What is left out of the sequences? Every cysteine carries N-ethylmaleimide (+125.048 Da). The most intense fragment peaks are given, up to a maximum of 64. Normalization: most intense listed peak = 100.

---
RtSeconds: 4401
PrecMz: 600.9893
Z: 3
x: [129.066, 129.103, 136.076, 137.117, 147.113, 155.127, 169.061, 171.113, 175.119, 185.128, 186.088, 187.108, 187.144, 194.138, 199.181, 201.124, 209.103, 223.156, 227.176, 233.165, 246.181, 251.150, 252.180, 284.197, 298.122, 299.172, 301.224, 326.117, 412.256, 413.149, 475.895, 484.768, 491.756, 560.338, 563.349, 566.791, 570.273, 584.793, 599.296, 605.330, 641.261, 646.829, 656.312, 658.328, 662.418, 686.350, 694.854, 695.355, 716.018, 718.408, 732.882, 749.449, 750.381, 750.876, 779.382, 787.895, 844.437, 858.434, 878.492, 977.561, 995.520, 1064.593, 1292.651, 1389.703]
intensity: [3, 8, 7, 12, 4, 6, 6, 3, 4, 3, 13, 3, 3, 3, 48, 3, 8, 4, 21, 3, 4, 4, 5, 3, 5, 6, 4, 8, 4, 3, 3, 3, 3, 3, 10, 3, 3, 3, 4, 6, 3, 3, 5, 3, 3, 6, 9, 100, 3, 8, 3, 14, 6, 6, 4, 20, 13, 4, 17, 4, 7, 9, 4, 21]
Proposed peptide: ILGQPCSVESVTNGK(+8)K(+8)
ID confidence: 99%
Error: +2.1 ppm
Matched intensity: 73%
Taxon: Drosophila melanogaster
Observed mass: 1799.946 Da
Residues whose order the peaks leave open: T12-K15
Explained peaks: y1 155.127; y5 563.349; y6 662.418; y7 749.449; y8 878.492; y9 977.561; y10 1064.593; y11 1292.651; y11^2+ 646.829; y12 1389.703; y12^2+ 695.355; y14^2+ 787.895; y15^2+ 844.437; b2 227.176; b3 284.197; b4 412.256; y1-18 137.117; y12-18^2+ 686.350; y13-18^2+ 750.381; y13-17^2+ 750.876; y14-17^2+ 779.382; a2 199.181; LG internal 171.113; GQ internal 186.088; SV internal 187.108; GK(+8) internal 194.138; VT internal 201.124; PC-28 internal 298.122; LGQ internal 299.172; PC internal 326.117; PCS internal 413.149; PCSVE internal 641.261

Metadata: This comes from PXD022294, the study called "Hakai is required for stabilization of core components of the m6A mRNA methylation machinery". Sample organism: Drosophila melanogaster. Protein cleavage by trypsin. Instrument and fragmentation method: Q Exactive Plus, HCD.